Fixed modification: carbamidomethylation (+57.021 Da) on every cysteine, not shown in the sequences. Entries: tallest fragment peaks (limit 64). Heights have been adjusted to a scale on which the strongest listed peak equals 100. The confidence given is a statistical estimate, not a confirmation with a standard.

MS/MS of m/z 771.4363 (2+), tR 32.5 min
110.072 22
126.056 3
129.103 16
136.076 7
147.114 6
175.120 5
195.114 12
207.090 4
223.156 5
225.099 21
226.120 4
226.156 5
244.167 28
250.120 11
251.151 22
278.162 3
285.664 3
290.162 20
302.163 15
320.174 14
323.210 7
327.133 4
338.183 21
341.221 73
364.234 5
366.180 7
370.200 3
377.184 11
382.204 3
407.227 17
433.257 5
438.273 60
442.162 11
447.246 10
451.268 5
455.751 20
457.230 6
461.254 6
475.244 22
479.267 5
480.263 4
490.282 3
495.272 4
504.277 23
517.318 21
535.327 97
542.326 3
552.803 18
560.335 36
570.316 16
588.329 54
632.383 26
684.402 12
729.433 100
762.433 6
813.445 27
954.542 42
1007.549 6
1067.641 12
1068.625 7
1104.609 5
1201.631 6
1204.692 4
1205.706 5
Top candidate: HSLHLPQPPPPPPK
Estimated probability: 99%
Other contenders: -
PTMs: none | Molecular formula: C73H112N20O17 | Theoretical neutral mass: 1540.8514 Da | Precursor mass error: +4.3 ppm | Intensity explained: 83% | Organism: Homo sapiens
Fragment matches:
147.114 → y1
244.167 → y2
341.221 → y3
438.273 → y4
535.327 → y5
632.383 → y6
729.433 → y7
954.542 → y9
1067.641 → y10
1204.692 → y11
225.099 → b2
338.183 → b3
475.244 → b4
588.329 → b5
813.445 → b7
407.227 → b7++
455.751 → b8++
1007.549 → b9
504.277 → b9++
1104.609 → b10
552.803 → b10++
129.103 → y1-H2O
226.156 → y2-H2O
323.210 → y3-H2O
207.090 → b2-H2O
320.174 → b3-H2O
457.230 → b4-H2O
570.316 → b5-H2O
495.272 → b9-H2O++
447.246 → a4
560.335 → a5
762.433 → p-H2O++
195.114 → internal-PP
223.156 → internal-LH-CO
226.120 → internal-PQ
251.151 → internal-LH
364.234 → internal-LHL
451.268 → internal-SLHL
110.072 → H immonium
1205.706 → y11 iso1

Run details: The biological source of the sample is Homo sapiens. Fragment ions were generated by HCD.